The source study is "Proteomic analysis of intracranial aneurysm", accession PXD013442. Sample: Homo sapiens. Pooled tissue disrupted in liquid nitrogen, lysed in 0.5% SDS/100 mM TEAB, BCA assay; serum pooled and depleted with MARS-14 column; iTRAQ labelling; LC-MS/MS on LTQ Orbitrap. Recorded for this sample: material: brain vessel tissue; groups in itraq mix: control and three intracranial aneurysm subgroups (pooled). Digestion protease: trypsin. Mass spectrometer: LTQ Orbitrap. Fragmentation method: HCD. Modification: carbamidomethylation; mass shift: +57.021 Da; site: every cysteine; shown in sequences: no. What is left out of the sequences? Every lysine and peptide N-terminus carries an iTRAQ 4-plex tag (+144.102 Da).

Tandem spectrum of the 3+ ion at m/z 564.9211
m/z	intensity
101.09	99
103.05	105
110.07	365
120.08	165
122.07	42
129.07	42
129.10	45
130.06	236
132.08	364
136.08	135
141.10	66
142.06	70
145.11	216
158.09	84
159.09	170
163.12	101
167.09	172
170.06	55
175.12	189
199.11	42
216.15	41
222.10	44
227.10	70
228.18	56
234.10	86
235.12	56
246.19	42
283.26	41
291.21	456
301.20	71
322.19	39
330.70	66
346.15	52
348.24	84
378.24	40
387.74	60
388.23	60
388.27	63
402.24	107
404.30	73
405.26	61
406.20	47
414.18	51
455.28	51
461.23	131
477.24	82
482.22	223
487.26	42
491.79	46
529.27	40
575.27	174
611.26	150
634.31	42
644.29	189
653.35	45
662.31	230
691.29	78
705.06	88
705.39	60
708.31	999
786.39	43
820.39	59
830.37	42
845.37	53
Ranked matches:
* AMNNSWHPECFR (0.99)
Modified residues: only the fixed ones; Mass error: -0.2 ppm; Cleavages seen: 10 of 11; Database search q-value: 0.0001
Peaks accounted for: y1 175.12 | y2 322.19 | y3 482.22 | y4 611.26 | y5 708.31 | y6 845.37 | b1 216.15 | b3 461.23 | b4 575.27 | b5 662.31 | y1-NH3 158.09 | y5-NH3 691.29 | y5-NH3²⁺ 346.15 | y6-H2O²⁺ 414.18 | b5-H2O 644.29 | b6-H2O 830.37 | a5 634.31 | internal-PE-CO 199.11 | internal-PE 227.10 | internal-HP 235.12 | immonium H 110.07 | immonium F 120.08 | immonium W 159.09 | cleaved tag 145.11